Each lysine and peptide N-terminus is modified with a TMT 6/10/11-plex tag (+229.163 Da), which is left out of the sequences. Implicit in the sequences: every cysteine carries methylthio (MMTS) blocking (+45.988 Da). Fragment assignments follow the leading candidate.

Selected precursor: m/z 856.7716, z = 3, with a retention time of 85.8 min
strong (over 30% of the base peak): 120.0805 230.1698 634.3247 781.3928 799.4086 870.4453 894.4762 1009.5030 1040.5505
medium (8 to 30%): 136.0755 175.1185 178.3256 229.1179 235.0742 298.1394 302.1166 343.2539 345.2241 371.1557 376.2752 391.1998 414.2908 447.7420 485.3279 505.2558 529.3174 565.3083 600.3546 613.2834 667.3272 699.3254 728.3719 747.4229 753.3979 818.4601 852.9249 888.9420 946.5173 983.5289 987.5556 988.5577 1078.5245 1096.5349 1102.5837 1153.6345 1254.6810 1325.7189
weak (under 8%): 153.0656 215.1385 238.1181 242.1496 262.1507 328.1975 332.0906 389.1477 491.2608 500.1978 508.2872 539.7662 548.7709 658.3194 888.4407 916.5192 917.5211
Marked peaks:
175.1185,y1+
345.2241,y3+
508.2872,y4+
565.3083,y5+
728.3719,y6+
799.4086,y7+
870.4453,y8+
983.5289,y9+
1040.5505,y10+
1153.6345,y11+
1254.6810,y12+
1325.7189,y13+
343.2539,b1+
414.2908,b2+
485.3279,b3+
634.3247,b4+
781.3928,b5+
894.4762,b6+
1009.5030,b7+
1096.5349,b8+
328.1975,y3-NH3+
491.2608,y4-NH3+
1078.5245,b8-H2O+
753.3979,a5+
215.1385,int(TL)
229.1179,int(LD)
235.0742,int(SM[Oxidation])
242.1496,int(GLA)
391.1998,int(GYGI)
120.0805,immonium F
136.0755,immonium Y
230.1698,tag ion
Ranking:
  LAACFLDSM[Oxidation]ATLGLAAYGYGIR	90%
Precursor error: +5.5 ppm
Matched intensity: 72%
Bond coverage: 20 of 21
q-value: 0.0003
Neutral mass: 2567.293 Da
Order not shown by the fragments: G20-I21
Likely interfering peptide: EVAAFAQFGSDLDAATQQLLSR (3+, m/z 856.44): y2+ 262.1507, b3+ 529.3174, b4+ 600.3546, b5+ 747.4229, b6+ 818.4601, y8+ 916.5192, b7+ 946.5173, y9+ 987.5556, y10+ 1102.5837

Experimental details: The material is from Mus musculus. The sample: strain: C57BL/6J; material: quadriceps muscle; extract: TiO2 phosphopeptide enrichment (acetyl-lysine flow-through); sex: female; mixed groups: young, aged, aged + Corylin, pooled reference. Proteolysis was carried out with trypsin. Analysis was carried out on Orbitrap Fusion Lumos.